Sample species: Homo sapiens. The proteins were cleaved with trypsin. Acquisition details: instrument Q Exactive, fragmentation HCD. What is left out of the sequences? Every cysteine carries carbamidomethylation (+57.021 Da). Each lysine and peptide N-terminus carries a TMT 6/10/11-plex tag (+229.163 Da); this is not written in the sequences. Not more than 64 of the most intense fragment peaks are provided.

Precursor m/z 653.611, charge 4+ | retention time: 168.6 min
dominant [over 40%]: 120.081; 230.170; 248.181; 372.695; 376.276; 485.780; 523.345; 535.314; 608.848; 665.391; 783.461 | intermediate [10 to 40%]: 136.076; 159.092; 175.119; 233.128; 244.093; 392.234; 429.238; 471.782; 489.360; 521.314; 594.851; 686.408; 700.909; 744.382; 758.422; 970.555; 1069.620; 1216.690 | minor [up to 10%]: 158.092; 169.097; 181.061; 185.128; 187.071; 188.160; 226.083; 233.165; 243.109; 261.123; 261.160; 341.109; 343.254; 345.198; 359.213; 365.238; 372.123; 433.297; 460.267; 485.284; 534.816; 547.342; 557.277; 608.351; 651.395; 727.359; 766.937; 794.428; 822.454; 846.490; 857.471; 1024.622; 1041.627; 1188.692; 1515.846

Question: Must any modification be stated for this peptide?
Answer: No, none.

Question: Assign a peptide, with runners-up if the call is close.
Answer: ERNDLIVFLADQNAPYFK
Est. probability: 0.99

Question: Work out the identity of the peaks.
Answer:
376.276  y1
523.345  y2
686.408  y3
783.461  y4
392.234  y4 2+
359.213  b1
744.382  b4
372.695  b4 2+
857.471  b5
429.238  b5 2+
970.555  b6
485.780  b6 2+
1069.620  b7
535.314  b7 2+
1216.690  b8
608.848  b8 2+
665.391  b9 2+
700.909  b10 2+
1515.846  b11
758.422  b11 2+
822.454  b12 2+
727.359  b4-NH3
1041.627  a7
1188.692  a8
169.097  int AP
185.128  int LA
187.071  int AD
233.128  int PY-CO
233.165  int FL-CO
243.109  int QN
244.093  int DQ
261.123  int PY
261.160  int FL
120.081  Imm-F
136.076  Imm-Y
230.170  whole tag

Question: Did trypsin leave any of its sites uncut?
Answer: Missed cleavage count: 1; located after R2.